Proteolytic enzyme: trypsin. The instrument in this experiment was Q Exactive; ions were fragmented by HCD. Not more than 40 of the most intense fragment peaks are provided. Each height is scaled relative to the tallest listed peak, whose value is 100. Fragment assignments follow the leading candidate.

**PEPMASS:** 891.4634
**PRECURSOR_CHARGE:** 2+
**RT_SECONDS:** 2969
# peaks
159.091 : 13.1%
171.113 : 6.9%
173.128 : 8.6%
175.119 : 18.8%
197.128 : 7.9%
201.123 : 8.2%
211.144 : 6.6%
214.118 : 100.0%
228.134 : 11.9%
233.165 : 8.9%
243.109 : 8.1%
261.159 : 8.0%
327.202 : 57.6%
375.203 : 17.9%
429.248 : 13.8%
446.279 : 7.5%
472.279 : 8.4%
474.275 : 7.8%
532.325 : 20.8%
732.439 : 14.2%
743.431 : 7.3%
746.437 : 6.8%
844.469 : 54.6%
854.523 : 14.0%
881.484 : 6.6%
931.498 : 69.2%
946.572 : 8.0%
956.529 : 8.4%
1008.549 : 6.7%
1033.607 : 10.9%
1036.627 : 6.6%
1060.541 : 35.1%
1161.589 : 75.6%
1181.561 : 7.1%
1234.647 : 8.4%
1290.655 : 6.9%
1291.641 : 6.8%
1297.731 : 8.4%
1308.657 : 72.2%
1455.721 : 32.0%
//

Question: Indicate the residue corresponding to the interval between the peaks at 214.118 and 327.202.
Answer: The residue matching the gap of 113.084 is leucine or isoleucine (L/I), residue mass 113.084.

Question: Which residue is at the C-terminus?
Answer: Arginine, R.

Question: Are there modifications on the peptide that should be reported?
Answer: No, none to report.

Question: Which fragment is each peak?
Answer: 175.12 y1, 532.33 y4, 844.47 y7, 931.50 y8, 1060.54 y9, 1161.59 y10, 1308.66 y11, 1455.72 y12, 214.12 b2, 327.20 b3, 474.28 b4, 1290.66 y11-H2O, 1291.64 y11-NH3, 446.28 a4, 228.13 internal NL, 233.17 internal LF-CO, 261.16 internal LF, 375.20 internal NLF

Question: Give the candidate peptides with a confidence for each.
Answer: VNLFFTESPTNPFLR
ID confidence: 99%
Other contenders: none close